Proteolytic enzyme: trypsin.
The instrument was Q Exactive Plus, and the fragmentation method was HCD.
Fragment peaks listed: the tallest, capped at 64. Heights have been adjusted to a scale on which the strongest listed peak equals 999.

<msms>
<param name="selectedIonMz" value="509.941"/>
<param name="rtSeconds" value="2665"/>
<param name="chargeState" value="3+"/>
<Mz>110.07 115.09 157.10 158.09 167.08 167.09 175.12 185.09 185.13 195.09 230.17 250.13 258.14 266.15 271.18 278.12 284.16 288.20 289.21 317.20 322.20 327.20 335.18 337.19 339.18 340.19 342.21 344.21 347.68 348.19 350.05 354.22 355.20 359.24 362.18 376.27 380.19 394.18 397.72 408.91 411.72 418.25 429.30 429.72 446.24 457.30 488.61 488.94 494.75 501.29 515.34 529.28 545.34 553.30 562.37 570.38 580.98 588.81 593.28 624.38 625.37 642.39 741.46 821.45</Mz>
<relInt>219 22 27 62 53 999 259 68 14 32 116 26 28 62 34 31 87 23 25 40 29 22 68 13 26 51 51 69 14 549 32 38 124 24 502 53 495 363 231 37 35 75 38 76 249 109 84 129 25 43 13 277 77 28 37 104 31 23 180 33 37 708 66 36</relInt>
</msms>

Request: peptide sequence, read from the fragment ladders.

A neutral mass of 1526.801 Da follows from the precursor at m/z 509.941 with charge 3+.

y series, C-terminal residue first, counted from water plus a proton (19.018):
y1 175.12: +156.10 = R
y2 288.20: +113.08 = L/I
y3 359.24: +71.04 = A
y5 545.34: +186.10 = a gap that could be S + V
y6 642.39: +97.05 = P
y7 741.46: +99.07 = V
From the last y ion up to MH+: 786.35 = a stretch that the mass alone does not identify

b series, N-terminal residue first, counted from a proton (1.007):
b1 317.20: +316.19 = S with the terminal +229.16
b2 446.24: +129.04 = E
b3 593.28: +147.04 = M(+15.99)

Joining the ladders at b 593.28 and y 741.46: 194.08 = H(+57.02)

Together the steps give (tmt)-SEM(ox)H(cam)VP[186.10 Da]ALR, with each open stretch written as its mass. L = Leu or Ile.

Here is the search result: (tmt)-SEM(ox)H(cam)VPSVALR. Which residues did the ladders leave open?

186.10: SV, 186.100 by calculation
Total: 1526.808 Da calculated, 1526.801 Da from the precursor.

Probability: 90%
What each peak is:
m/z 110.07: immonium H
m/z 158.09: y1-NH3
m/z 175.12: y1
m/z 230.17: intact tag
m/z 258.14: internal-SVA
m/z 266.15: internal-VPS-H2O
m/z 271.18: y2-NH3
m/z 284.16: internal-VPS
m/z 288.20: y2
m/z 289.21: a1
m/z 317.20: b1
m/z 342.21: y3-NH3
m/z 355.20: internal-PSVA
m/z 359.24: y3
m/z 394.18: b4^2
m/z 418.25: a2
m/z 446.24: b2
m/z 488.61: prec-CH4SO^3
m/z 488.94: prec-CH4SO^3 M+1
m/z 529.28: b3-CH4SO
m/z 545.34: y5
m/z 593.28: b3
m/z 624.38: y6-H2O
m/z 625.37: y6-NH3
m/z 642.39: y6
m/z 741.46: y7